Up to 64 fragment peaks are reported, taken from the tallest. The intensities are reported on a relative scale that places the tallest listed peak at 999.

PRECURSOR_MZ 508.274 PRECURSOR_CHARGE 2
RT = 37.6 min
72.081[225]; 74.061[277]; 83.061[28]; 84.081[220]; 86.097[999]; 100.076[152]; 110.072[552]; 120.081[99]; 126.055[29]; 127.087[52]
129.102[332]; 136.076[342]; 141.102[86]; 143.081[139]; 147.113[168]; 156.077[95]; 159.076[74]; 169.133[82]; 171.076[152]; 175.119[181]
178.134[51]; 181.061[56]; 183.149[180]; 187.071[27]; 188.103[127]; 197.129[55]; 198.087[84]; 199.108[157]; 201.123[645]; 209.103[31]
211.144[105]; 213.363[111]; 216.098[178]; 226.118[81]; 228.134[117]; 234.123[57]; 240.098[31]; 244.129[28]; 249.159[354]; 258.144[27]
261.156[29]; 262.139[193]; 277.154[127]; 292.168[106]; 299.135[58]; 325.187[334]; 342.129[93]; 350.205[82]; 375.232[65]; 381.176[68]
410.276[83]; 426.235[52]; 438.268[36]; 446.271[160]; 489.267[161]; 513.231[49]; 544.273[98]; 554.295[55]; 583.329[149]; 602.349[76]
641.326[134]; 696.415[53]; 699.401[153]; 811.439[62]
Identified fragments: y1 = 147.113, y2 = 262.139, y4 = 489.267, y5 = 602.349, y6 = 699.401, y6++ = 350.205, b2 = 216.098, b6 = 641.326, y1-H2O = 129.102, y2-H2O = 244.129, b2-H2O = 198.087, b3-H2O = 299.135, a2 = 188.103, internal PIN = 325.187, internal TPIN = 426.235, internal PINI = 438.268, immonium T = 74.061, immonium K-NH3 = 84.081, immonium L/I = 86.097
Best hit: NTTPINIDK, 99%
PTMs: none; Calculated monoisotopic mass: 1014.5346 Da; Intensity explained: 40%; Cleavages seen: 7 of 8; Source protein: 3-hydroxyanthranilate 3,4-dioxygenase (BNA1, P47096); Neutral mass: 1014.533 Da; Specificity: one end was not made by the enzyme

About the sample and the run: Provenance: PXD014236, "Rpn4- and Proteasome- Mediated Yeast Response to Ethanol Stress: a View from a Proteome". This one is from Saccharomyces cerevisiae. The sample: medium: YPD. The sample was digested using trypsin. The mass spectrometer used for acquisition was Q Exactive HF.